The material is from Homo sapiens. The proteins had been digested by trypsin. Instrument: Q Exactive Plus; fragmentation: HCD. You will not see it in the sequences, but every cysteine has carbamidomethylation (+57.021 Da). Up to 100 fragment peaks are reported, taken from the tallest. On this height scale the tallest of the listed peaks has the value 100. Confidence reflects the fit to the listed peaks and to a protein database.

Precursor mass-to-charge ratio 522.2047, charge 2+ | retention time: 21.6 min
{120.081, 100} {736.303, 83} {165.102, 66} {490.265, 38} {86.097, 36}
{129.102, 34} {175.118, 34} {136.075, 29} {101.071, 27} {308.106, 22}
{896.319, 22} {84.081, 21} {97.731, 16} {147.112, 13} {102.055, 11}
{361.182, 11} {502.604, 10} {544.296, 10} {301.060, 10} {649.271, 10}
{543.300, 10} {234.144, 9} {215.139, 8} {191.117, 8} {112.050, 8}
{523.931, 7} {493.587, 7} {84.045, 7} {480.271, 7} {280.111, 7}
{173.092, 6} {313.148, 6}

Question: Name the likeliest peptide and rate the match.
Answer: FCSQCGER
Probability correct: 0.99

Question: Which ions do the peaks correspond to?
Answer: 120.081 imm F | 736.303 y6 | 175.118 y1 | 101.071 imm Q | 308.106 b2 | 102.055 imm E | 361.182 y3 | 649.271 y5 | 84.045 imm E-H2O | 280.111 a2